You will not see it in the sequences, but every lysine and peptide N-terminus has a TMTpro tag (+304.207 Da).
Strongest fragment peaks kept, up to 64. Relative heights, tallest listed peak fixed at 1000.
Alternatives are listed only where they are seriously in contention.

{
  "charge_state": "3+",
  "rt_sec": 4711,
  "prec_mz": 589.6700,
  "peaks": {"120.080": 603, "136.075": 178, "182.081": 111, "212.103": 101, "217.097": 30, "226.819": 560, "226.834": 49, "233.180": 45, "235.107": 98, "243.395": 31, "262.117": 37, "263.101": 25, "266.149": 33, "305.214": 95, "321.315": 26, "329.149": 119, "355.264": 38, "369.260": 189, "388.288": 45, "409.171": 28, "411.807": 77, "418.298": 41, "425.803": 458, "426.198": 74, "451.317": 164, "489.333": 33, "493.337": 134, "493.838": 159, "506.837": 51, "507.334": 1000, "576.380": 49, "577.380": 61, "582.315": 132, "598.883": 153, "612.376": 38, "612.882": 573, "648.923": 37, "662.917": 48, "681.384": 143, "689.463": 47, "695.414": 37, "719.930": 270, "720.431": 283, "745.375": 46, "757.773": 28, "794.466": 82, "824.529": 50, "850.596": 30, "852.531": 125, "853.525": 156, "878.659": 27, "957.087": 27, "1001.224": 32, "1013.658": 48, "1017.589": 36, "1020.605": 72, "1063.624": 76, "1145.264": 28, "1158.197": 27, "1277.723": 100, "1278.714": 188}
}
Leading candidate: KLYPNVDFY
Probability correct: 98%
Other contenders: none
Chemical formula: C73[13C]14H129N13[15N]4O21
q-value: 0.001
Precursor neutral mass: 1765.988 Da
Cleavage: one end was not made by the enzyme
Marked peaks: y1 (182.081); y2 (329.149); b1^2+ (369.260); b2 (850.596); b2^2+ (425.803); b3 (1013.658); b3^2+ (507.334); b5^2+ (612.882); b7^2+ (719.930); int PN (212.103); int DF-28 (235.107); int DF (263.101); int PNVD (426.198); imm. F (120.080); imm. Y (136.075); whole tag (305.214); b7^2+ isotope (720.431)

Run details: Proteolytic enzyme: trypsin. MS instrument: Orbitrap Fusion Lumos.